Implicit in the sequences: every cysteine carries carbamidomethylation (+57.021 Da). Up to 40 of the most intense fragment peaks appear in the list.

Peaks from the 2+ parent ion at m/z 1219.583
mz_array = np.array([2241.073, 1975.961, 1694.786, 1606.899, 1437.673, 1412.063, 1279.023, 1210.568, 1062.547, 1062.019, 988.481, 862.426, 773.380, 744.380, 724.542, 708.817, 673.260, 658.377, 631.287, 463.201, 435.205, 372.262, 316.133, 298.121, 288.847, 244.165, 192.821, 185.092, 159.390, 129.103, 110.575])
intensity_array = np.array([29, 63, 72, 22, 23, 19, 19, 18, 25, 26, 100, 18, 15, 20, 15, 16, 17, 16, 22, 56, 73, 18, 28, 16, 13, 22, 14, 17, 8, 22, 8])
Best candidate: SPMFPALGEASSDDDLFQSAKPK 90%
PTMs: none
Intensity explained: 70%
Bonds covered: 8 of 22
Measured neutral mass: 2437.151 Da
Order not shown by the fragments: S1-P2, P5-A6, G8-A10, S11-A20, P22-K23
Ions assigned: 244.17: y2; 372.26: y3; 1437.67: y13; 1694.79: y16; 1975.96: y19; 988.48: y19^2+; 1062.02: y20^2+; 185.09: b2; 316.13: b3; 463.20: b4; 631.29: b6; 744.38: b7; 129.10: y1-H2O; 298.12: b3-H2O; 435.21: a4; 1210.57: p-H2O^2+

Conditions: Source organism: Homo sapiens. The peptides come from proteins digested with trypsin. Dissociation method: HCD.